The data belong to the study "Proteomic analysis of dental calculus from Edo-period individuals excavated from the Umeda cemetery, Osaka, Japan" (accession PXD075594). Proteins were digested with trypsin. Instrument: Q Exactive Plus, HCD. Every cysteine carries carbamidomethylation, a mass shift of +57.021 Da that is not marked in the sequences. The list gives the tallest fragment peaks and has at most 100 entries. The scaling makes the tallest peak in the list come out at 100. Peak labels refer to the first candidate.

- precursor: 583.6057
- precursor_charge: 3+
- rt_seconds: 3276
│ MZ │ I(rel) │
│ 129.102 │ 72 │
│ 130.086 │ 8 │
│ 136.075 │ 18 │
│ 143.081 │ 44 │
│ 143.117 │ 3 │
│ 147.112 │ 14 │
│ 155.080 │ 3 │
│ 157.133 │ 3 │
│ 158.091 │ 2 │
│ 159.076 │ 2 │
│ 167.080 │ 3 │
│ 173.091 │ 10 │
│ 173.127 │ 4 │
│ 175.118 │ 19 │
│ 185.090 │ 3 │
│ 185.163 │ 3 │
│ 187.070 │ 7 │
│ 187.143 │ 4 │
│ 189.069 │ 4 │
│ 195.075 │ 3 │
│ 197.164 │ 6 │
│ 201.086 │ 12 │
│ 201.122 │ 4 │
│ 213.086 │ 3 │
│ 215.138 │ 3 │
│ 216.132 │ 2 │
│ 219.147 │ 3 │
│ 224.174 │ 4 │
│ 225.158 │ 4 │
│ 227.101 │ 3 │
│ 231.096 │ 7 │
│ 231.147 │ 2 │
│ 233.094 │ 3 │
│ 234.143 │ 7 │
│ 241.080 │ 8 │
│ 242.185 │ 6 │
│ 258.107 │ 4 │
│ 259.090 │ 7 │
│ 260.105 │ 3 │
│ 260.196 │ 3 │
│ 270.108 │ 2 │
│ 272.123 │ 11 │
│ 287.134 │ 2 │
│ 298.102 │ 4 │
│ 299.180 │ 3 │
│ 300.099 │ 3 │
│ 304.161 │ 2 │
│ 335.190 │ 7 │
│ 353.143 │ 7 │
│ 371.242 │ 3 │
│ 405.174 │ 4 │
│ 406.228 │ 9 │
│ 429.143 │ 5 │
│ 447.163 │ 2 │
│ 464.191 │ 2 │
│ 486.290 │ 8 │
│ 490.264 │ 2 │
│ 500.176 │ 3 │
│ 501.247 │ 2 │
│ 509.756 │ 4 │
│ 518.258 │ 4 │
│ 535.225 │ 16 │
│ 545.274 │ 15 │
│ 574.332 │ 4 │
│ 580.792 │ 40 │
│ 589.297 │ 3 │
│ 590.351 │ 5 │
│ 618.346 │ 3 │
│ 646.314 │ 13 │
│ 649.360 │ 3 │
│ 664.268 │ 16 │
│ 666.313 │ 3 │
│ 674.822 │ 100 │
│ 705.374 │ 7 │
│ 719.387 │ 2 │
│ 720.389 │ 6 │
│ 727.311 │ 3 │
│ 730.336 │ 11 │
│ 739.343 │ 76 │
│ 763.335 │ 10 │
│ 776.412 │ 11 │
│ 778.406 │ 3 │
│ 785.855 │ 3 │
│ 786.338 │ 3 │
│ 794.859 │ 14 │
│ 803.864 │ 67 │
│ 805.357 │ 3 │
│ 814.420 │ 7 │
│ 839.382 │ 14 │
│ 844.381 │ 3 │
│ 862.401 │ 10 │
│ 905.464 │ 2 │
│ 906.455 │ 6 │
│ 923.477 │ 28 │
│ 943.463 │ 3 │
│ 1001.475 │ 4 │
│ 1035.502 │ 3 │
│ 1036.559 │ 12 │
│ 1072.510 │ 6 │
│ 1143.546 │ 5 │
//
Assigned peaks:
b2	143.08
y1-NH3	158.09
internal EG-CO	159.08
internal AE-CO	173.09
y1	175.12
internal EG	187.07
internal GM	189.07
internal AE	201.09
internal EE-CO	231.10
internal EE-H2O	241.08
internal EE	259.09
internal GMA	260.11
b3	272.12
y2-NH3	287.13
internal AAR	299.18
y2	304.16
y3-NH3	447.16
y3	464.19
y8-NH3 2+	501.25
y8 2+	509.76
y4	535.23
y9 2+	545.27
y10 2+	580.79
y11 2+	646.31
y5	664.27
y12-NH3 2+	666.31
y12 2+	674.82
y13-H2O 2+	730.34
y13 2+	739.34
y6	763.34
y14-H2O 2+	794.86
y14 2+	803.86
y15 2+	839.38
y7	862.40
y8-NH3	1001.48
y9-NH3	1072.51
y10-NH3	1143.55
Candidate peptides:
1. AAEEGMAARVVEACER (very strong, 99%)
PTMs: only the fixed ones; Calculated mass: 1747.7982 Da; Precursor mass error: -1.6 ppm; Matched intensity: 60%; Backbone bonds with an ion: 15 of 15; Measured neutral mass: 1747.795 Da; Residues whose order the peaks leave open: none
Probable co-eluting peptide: KLFADAIATSK/2 at m/z 582.83, with y1 147.11, y2 234.14, b2 242.19, y3 335.19, y4 406.23, y6 590.35, y7 705.37, y8 776.41, y9 923.48, y10 1036.56